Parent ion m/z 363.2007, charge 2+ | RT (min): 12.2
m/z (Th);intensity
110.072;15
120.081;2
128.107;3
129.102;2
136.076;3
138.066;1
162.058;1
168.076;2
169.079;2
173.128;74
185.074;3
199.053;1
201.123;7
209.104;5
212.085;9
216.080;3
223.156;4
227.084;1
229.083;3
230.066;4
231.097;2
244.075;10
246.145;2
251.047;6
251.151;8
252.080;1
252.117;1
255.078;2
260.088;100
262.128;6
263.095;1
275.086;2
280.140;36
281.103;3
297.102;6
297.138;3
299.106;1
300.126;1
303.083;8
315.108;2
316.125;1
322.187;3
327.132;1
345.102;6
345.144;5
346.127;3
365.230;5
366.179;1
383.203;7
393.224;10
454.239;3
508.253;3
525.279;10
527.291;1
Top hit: SLAAHLN
Certainty: possible
Peaks accounted for: 110.072 is imm H; 173.128 is a2; 201.123 is b2; 246.145 is y2; 280.140 is internal-AAH; 322.187 is internal-AHL; 366.179 is y3-17; 383.203 is y3; 393.224 is internal-LAAH; 454.239 is y4; 508.253 is y5-17; 525.279 is y5

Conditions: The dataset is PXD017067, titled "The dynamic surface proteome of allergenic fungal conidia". Protein digestion was performed with trypsin. The mass spectrometer used for acquisition was Q Exactive.